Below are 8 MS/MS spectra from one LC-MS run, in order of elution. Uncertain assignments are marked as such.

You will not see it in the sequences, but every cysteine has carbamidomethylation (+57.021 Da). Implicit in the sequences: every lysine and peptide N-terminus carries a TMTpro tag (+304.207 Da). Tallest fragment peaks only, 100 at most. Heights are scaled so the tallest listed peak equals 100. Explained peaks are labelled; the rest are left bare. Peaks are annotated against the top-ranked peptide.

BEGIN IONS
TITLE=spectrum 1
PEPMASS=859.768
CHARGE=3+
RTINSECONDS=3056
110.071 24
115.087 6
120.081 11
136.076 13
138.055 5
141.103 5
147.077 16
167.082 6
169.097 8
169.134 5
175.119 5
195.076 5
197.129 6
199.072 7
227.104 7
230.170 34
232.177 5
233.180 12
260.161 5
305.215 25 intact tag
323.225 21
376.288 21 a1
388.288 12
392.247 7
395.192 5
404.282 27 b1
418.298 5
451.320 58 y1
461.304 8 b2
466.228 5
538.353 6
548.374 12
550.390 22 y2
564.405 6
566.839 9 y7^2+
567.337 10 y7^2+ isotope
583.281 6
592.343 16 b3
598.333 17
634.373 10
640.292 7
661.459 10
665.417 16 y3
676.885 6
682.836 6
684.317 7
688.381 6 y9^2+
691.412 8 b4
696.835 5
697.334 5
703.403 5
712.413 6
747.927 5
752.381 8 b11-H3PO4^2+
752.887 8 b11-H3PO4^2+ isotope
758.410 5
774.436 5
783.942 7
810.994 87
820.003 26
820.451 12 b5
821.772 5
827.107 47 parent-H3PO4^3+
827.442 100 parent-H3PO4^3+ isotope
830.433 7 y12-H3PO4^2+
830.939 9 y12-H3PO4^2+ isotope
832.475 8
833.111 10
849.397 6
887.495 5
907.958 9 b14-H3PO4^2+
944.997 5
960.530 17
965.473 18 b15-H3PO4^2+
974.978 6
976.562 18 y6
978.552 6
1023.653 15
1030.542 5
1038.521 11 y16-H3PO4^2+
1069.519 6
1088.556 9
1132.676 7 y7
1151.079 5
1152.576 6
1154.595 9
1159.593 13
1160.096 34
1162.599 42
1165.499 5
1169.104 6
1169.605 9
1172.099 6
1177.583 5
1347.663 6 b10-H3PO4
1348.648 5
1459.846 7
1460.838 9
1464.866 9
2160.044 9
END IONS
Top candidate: VGMVET[Phospho]NSQDRPVDDVK, 0.50; alternatively VGMVETNS[Phospho]QDRPVDDVK, 0.45
Neutral mass: 2576.282 Da

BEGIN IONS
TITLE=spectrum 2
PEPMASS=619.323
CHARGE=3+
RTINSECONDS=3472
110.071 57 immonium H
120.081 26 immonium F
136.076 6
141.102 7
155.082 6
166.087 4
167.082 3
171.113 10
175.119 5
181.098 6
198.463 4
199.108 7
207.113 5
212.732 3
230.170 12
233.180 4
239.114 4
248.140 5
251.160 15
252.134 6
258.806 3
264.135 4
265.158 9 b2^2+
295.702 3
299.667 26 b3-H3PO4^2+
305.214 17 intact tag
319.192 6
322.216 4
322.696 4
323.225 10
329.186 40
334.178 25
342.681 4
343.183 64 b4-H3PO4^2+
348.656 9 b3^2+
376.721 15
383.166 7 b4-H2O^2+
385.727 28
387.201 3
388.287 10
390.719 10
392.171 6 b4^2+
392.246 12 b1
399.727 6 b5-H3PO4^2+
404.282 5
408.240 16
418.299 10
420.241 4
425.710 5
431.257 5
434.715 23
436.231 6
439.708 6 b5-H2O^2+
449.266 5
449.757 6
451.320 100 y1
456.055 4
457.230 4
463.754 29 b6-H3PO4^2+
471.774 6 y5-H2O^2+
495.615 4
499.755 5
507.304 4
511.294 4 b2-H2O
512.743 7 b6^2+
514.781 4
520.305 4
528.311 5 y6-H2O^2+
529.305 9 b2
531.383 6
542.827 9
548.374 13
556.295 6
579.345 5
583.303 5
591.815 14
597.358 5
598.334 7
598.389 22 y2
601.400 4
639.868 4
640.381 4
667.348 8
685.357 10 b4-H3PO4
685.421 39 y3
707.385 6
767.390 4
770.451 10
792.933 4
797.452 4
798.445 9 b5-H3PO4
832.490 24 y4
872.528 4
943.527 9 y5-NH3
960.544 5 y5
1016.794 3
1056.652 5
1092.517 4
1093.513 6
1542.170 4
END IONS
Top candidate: SHS[Phospho]SIQFSFK, 0.98
Elemental formula: C69[13C]14H129N16[15N]4O25P | Share of listed intensity explained: 50% | Bond coverage: 9 of 9 | Neutral mass: 1854.947 Da | Order not shown by the fragments: none

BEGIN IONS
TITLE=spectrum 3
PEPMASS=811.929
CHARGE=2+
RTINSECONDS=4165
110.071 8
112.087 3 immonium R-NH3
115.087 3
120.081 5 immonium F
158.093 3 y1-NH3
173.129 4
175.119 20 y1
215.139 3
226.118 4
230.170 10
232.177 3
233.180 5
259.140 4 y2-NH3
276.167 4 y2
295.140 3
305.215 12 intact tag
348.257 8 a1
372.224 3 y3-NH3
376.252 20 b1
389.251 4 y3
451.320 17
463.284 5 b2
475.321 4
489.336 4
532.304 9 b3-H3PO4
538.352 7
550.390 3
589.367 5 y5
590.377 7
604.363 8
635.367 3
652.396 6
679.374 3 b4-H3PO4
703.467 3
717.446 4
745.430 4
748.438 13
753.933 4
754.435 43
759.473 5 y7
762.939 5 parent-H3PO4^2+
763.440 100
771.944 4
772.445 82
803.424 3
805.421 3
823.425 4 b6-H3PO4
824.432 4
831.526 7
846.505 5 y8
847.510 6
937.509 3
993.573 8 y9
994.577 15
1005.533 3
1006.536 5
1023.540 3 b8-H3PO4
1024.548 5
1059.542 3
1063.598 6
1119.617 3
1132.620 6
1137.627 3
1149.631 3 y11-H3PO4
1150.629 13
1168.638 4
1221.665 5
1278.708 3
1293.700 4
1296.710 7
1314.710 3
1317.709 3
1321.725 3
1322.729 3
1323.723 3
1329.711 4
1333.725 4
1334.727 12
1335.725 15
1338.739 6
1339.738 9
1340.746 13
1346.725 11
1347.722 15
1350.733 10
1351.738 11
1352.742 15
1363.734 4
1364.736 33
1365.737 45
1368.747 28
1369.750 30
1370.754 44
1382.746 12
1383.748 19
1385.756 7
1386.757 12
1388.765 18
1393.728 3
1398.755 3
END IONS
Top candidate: ASS[Phospho]FSGISILTR, 0.90
Elemental formula: C62[13C]7H117N16[15N]2O24P | Share of listed intensity explained: 14% | Bond coverage: 9 of 11 | Neutral mass: 1621.843 Da | Order not shown by the fragments: G6-I7, S8-I9

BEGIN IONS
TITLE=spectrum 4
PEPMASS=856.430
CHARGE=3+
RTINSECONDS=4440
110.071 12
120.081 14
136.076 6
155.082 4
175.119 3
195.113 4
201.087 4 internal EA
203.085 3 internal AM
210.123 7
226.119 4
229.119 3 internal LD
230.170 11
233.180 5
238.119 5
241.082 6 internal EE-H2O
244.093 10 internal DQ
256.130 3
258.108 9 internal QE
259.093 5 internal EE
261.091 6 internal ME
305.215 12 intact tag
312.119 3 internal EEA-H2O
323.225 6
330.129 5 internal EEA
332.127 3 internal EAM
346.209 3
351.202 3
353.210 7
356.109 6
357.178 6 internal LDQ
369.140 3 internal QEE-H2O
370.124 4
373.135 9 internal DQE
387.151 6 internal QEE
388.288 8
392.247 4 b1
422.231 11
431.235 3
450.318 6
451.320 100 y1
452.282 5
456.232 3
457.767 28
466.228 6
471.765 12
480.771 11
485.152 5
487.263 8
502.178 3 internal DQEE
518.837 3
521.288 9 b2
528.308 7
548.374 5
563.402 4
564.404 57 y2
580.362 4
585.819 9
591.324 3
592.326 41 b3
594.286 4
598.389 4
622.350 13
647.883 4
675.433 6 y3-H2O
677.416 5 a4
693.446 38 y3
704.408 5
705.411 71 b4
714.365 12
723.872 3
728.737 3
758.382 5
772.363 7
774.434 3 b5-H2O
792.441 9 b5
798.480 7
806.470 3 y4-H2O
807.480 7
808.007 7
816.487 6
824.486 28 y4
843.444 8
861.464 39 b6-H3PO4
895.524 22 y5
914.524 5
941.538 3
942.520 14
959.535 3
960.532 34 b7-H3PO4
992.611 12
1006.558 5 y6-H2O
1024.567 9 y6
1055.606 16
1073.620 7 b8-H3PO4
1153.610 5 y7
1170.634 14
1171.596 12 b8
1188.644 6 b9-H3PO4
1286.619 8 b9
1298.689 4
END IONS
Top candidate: SEALSS[Phospho]VLDQEEAMEIK, 0.95
Elemental formula: C94[13C]14H182N21[15N]4O41PS | Share of listed intensity explained: 60% | Bond coverage: 14 of 16 | Neutral mass: 2566.268 Da | Order not shown by the fragments: S6-L8

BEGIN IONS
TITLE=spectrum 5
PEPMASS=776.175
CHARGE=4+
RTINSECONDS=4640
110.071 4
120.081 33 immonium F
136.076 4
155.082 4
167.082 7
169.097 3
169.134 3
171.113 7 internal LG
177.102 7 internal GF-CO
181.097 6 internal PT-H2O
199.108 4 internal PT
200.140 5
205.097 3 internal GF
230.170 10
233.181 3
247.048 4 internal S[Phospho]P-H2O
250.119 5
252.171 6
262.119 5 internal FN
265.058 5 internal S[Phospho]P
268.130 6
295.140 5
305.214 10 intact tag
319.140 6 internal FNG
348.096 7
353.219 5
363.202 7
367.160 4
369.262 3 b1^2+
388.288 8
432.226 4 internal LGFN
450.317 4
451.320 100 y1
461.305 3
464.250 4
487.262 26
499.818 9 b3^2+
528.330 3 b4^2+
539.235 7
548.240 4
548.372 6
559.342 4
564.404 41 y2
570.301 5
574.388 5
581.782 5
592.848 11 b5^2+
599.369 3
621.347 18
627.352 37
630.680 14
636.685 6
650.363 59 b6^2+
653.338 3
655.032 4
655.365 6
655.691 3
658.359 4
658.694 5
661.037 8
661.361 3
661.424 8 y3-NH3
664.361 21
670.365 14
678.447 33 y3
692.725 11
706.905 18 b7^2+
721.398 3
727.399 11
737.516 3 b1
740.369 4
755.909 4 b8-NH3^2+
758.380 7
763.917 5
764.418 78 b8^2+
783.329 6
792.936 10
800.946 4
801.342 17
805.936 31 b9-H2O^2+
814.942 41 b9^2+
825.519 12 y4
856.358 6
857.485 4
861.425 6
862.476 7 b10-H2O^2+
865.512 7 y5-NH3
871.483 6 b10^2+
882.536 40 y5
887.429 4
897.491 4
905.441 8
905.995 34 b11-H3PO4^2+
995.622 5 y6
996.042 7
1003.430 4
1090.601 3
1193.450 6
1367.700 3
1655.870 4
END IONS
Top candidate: KFNGEDIDTIS[Phospho]PTLGFNIK, 0.85; alternatively KFNGEDIDT[Phospho]ISPTLGFNIK, 0.10
Elemental formula: C119[13C]21H225N26[15N]6O43P | Share of listed intensity explained: 59% | Bond coverage: 15 of 18 | Neutral mass: 3100.671 Da | Order not shown by the fragments: F2-N3, S11-T13

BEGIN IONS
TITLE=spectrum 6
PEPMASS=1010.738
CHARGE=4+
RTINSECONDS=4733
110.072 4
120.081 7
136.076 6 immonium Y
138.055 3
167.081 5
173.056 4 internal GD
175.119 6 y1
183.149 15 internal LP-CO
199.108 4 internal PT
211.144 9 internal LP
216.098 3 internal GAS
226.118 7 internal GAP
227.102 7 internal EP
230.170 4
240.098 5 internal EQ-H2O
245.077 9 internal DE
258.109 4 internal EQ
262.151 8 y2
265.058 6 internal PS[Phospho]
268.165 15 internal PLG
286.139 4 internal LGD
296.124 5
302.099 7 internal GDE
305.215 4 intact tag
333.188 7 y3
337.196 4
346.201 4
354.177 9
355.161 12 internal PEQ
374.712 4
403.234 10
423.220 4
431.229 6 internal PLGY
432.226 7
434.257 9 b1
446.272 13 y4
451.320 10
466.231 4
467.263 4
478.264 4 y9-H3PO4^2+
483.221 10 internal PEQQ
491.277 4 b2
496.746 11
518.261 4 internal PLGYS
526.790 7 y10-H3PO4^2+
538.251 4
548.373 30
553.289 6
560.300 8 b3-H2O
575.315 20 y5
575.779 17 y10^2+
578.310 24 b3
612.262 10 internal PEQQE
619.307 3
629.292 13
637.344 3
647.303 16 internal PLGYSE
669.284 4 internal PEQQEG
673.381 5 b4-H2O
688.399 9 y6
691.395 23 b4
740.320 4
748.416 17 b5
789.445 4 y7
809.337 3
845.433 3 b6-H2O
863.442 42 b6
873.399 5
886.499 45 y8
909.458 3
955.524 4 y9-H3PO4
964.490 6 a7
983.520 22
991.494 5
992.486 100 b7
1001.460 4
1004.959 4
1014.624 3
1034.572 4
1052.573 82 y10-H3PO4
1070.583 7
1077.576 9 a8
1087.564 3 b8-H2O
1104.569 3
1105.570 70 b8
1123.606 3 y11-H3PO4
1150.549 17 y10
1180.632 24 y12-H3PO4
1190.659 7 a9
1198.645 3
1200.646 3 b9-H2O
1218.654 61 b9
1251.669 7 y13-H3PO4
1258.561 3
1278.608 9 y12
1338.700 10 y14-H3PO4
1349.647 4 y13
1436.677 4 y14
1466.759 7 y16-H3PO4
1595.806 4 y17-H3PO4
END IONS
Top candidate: EGSLGDELLPLGYSEPEQQEGASAGAPS[Phospho]PTLELASR, 0.99
Elemental formula: C164[13C]7H273N42[15N]2O66P | Share of listed intensity explained: 79% | Bond coverage: 21 of 35 | Neutral mass: 4038.923 Da | Order not shown by the fragments: P10-A22, G25-A26, P27-S28

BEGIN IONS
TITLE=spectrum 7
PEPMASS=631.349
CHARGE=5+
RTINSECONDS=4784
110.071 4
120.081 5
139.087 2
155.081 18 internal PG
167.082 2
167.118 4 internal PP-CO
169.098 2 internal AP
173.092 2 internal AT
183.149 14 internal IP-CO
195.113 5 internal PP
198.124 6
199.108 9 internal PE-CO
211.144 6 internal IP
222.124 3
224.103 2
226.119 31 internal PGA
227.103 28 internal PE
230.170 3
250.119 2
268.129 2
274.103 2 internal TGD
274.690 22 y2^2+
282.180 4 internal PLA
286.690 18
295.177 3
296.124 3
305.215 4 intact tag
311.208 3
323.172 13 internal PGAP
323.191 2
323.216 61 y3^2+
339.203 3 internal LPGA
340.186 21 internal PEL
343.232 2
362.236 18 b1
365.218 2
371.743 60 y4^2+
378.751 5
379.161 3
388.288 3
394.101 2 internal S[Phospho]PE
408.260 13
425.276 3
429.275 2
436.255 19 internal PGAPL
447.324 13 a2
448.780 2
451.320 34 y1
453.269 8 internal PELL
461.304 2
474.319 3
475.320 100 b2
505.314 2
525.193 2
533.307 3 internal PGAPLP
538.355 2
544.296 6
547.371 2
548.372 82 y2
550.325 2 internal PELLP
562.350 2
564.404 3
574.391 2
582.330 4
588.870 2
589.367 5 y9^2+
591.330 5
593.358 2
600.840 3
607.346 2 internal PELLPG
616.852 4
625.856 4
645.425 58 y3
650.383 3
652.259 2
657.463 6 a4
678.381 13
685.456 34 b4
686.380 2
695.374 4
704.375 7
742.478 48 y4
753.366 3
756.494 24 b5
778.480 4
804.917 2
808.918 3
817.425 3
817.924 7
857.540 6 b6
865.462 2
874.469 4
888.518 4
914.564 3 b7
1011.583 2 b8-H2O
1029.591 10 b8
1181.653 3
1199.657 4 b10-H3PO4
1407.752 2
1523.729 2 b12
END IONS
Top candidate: GIPLATGDTS[Phospho]PEPELLPGAPLPPPK, 0.80; alternatively GIPLATGDT[Phospho]SPEPELLPGAPLPPPK, 0.20
Neutral mass: 3151.709 Da

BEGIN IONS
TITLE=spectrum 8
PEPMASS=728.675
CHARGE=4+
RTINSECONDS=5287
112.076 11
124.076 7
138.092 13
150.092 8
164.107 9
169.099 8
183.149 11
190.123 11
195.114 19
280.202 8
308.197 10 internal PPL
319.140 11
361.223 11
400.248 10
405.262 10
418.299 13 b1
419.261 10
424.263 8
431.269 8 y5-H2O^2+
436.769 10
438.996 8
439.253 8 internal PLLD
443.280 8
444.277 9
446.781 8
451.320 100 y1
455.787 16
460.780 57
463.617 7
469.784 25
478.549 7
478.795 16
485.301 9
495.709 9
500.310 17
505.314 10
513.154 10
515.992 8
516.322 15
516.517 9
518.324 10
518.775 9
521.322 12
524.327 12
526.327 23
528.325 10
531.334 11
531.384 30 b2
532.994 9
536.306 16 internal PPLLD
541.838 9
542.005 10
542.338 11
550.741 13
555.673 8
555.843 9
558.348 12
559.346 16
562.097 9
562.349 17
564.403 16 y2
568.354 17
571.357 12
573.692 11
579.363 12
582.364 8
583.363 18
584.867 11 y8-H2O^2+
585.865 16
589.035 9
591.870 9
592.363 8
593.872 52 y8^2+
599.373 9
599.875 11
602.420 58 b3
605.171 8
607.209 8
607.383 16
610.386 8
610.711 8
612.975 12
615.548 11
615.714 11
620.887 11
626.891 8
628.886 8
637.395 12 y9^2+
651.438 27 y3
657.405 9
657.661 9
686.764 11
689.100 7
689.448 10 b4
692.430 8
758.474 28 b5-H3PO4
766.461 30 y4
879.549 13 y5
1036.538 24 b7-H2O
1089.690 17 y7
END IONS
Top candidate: LIASS[Phospho]PTLISGITSPPLLDSIK, 0.95
Elemental formula: C117[13C]14H226N25[15N]4O41P | Share of listed intensity explained: 34% | Bond coverage: 12 of 21 | Neutral mass: 2910.671 Da | Order not shown by the fragments: S5-T13, P16-L17

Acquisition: Origin (species): Homo sapiens. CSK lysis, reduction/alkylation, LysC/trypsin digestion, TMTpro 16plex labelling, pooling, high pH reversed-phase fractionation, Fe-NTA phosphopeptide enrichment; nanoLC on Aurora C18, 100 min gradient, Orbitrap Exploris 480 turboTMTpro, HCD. Sample conditions: strain: HEC-50B; material: cells; time: 12 days culture; extract: phosphopeptides (Fe-NTA enrichment); mixed conditions: wild type and MAPK14 knockout, 2D monolayer and 3D spheroid; fraction: 1. The protein sample was treated with trypsin for digestion. Acquisition: HCD on Orbitrap Exploris 480.